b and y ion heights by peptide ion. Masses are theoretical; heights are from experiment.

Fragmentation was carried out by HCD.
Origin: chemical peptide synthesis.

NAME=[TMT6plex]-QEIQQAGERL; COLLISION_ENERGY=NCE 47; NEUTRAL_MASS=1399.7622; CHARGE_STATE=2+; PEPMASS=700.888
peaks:
487.271|100 "b2"; 358.229|48 "b1"; 600.355|43 "b3"; 728.414|27 "b4"; 288.203|22 "y2"; 801.421|13 "y7"; 856.473|8 "b5"; 545.304|7 "y5";
914.505|7 "y8"; 417.246|4 "y3"; 474.267|4 "y4"; 673.363|4 "y6"; 1043.548|4 "y9"; 927.510|3 "b6"; 132.102|2 "y1"

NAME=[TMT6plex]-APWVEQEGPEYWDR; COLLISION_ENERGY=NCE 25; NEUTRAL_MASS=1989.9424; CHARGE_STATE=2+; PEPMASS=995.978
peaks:
301.207|100 "b1"; 175.119|44 "y1"; 845.878|44 "y13 2+"; 922.405|27 "y7"; 1069.552|18 "b7"; 639.289|13 "y4"; 683.408|13 "b4"; 812.450|13 "b5";
1690.750|9 "y13"; 1179.506|6 "y9"; 584.339|5 "b3"; 1308.549|5 "y10"; 290.146|4 "y2"; 476.225|4 "y3"; 865.384|4 "y6"; 940.509|4 "b6";
1051.448|4 "y8"; 1126.573|4 "b8"; 398.260|3 "b2"; 1352.668|3 "b10"; 1407.618|3 "y11"

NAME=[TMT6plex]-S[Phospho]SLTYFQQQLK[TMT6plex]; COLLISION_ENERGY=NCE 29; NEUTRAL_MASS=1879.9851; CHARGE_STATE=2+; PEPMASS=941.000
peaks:
376.276|100 "y1"; 873.536|69 "y5"; 1020.604|52 "y6"; 397.169|50 "b1"; 1183.667|40 "y7"; 489.360|38 "y2"; 745.477|36 "y4"; 617.418|33 "y3";
1284.715|28 "y8"; 1484.831|26 "y10"; 597.285|18 "b3"; 1008.464|18 "b6"; 1264.581|10 "b8"; 484.201|9 "b2"; 1397.799|9 "y9"; 698.332|7 "b4"

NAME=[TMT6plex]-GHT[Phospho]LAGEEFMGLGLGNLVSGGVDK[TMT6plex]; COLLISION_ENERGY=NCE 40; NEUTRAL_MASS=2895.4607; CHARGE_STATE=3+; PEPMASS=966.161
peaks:
376.276|100 "y1"; 552.750|81 "b8 2+"; 791.446|73 "y6"; 626.284|33 "b9 2+"; 890.514|33 "y7"; 704.414|31 "y5"; 720.315|28 "b11 2+"; 488.229|26 "b7 2+";
491.303|26 "y2"; 647.393|14 "y4"; 1174.663|13 "y10"; 789.386|11 "b5"; 395.197|10 "b5 2+"; 423.707|9 "b6 2+"; 590.371|7 "y3"; 691.804|7 "b10 2+";
846.407|7 "b6"; 1003.599|7 "y8"; 1104.492|7 "b8"; 287.192|6 "b1"; 359.678|6 "b4 2+"; 975.450|6 "b7"; 805.368|5 "b13 2+"

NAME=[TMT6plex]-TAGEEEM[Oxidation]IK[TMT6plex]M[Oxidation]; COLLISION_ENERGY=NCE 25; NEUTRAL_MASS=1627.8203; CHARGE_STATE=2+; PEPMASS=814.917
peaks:
783.431|100 "y4"; 732.394|5 "b9 2+"; 331.218|1 "b1"; 402.255|1 "b2"; 846.404|1 "b6"

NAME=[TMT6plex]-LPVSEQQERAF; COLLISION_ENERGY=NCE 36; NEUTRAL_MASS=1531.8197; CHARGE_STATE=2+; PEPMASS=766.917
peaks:
1190.580|100 "y10"; 343.254|96 "b1"; 393.224|20 "y3"; 539.375|16 "b3"; 994.459|16 "y8"; 755.450|14 "b5"; 778.384|14 "y6"; 626.407|10 "b4";
648.859|8 "b9 2+"; 883.509|7 "b6"; 1093.527|7 "y9"; 440.307|6 "b2"; 522.267|5 "y4"; 650.326|4 "y5"; 907.427|4 "y7"; 1140.610|4 "b8";
166.086|3 "y1"; 237.123|3 "y2"; 595.794|3 "y10 2+"; 1011.567|3 "b7"

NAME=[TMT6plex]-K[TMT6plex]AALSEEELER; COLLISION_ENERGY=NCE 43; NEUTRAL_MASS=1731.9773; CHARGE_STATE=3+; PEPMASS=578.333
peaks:
175.119|100 "y1"; 594.355|70 "b7 2+"; 529.834|58 "b6 2+"; 658.877|51 "b8 2+"; 365.255|50 "b3 2+"; 329.736|38 "b2 2+"; 417.246|34 "y3"; 421.797|30 "b4 2+";
465.313|29 "b5 2+"; 891.405|27 "y7"; 294.218|26 "b1 2+"; 675.331|23 "y5"; 546.288|22 "y4"; 1146.564|19 "y10"; 1004.490|15 "y8"; 1075.527|13 "y9";
304.162|9 "y2"; 658.465|9 "b2"; 587.428|7 "b1"; 804.373|7 "y6"; 729.502|6 "b3"; 715.419|5 "b9 2+"; 842.586|4 "b4"; 1058.661|4 "b6";
1187.704|4 "b7"

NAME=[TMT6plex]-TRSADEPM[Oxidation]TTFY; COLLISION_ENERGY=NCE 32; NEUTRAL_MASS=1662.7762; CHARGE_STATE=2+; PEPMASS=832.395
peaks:
760.415|100 "b5"; 889.458|56 "b6"; 329.150|36 "y2"; 567.277|36 "b8 2+"; 668.324|33 "b10 2+"; 445.232|30 "b6 2+"; 617.800|25 "b9 2+"; 493.759|21 "b7 2+";
741.858|15 "b11 2+"; 182.081|10 "y1"; 775.333|8 "y6"; 1133.546|8 "b8"; 1234.594|5 "b9"; 1335.641|5 "b10"; 487.319|4 "b2"; 331.218|2 "b1";
430.197|2 "y3"; 986.510|2 "b7"

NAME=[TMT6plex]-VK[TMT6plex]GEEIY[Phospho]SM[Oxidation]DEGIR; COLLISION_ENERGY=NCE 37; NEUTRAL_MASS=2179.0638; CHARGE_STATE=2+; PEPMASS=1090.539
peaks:
474.267|100 "y4"; 345.224|50 "y3"; 175.119|45 "y1"; 686.497|28 "b2"; 1001.603|21 "b5"; 329.239|19 "b1"; 872.561|16 "b4"; 589.294|12 "y5";
1114.687|9 "b6"; 743.518|8 "b3"; 288.203|6 "y2"; 679.362|3 "b7 2+"; 918.431|2 "b11 2+"; 1357.717|2 "b7"; 1444.749|2 "b8"

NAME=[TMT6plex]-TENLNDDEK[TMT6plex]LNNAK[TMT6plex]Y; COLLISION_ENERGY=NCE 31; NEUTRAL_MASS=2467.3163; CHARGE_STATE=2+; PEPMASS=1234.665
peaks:
1144.129|100 "b14 2+"; 1031.484|71 "b7"; 916.457|67 "b6"; 776.940|58 "y9 2+"; 719.427|46 "y8 2+"; 539.339|36 "y2"; 838.462|32 "y5"; 460.260|31 "b2";
574.303|26 "b3"; 610.376|25 "y3"; 951.546|24 "y6"; 1437.847|24 "y8"; 724.419|22 "y4"; 1005.039|21 "y13 2+"; 687.387|19 "b4"; 801.430|19 "b5";
1552.874|15 "y9"; 331.218|14 "b1"; 965.500|14 "b13 2+"; 1160.527|14 "b8"; 929.981|13 "b12 2+"; 1308.804|13 "y7"; 654.906|11 "y7 2+"; 1069.560|11 "y14 2+";
759.396|9 "b9 2+"; 872.960|9 "b11 2+"; 815.938|8 "b10 2+"; 948.017|8 "y12 2+"; 891.475|6 "y11 2+"; 1517.785|6 "b9"

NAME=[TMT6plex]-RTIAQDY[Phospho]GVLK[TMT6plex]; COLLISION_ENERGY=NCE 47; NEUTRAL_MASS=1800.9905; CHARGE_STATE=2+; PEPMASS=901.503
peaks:
376.276|100 "y1"; 914.526|52 "b6"; 386.271|50 "b1"; 489.360|44 "y2"; 671.440|19 "b4"; 487.319|16 "b2"; 799.499|16 "b5"; 457.766|15 "b6 2+";
645.450|14 "y4"; 600.403|13 "b3"; 588.428|8 "y3"; 888.479|5 "y5"; 607.792|3 "b8 2+"

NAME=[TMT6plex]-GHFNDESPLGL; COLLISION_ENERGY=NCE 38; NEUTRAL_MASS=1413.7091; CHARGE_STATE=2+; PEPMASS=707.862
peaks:
400.698|100 "b5 2+"; 508.735|72 "b7 2+"; 800.389|48 "b5"; 465.219|47 "b6 2+"; 424.251|46 "b2"; 399.260|40 "y4"; 1016.464|38 "b7"; 929.431|36 "b6";
557.262|31 "b8 2+"; 571.319|25 "b3"; 685.362|20 "b4"; 302.207|12 "y3"; 189.123|9 "y2"; 287.192|6 "b1"; 132.102|5 "y1"; 486.292|4 "y5";
613.804|1 "b9 2+"; 1226.600|1 "b9"

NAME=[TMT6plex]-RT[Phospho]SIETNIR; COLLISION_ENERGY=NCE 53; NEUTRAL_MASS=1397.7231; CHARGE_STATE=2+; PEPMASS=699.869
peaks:
175.119|100 "y1"; 503.294|19 "y4"; 288.203|10 "y2"; 386.271|10 "b1"; 402.246|6 "y3"; 632.336|5 "y5"; 832.452|5 "y7"; 745.420|3 "y6"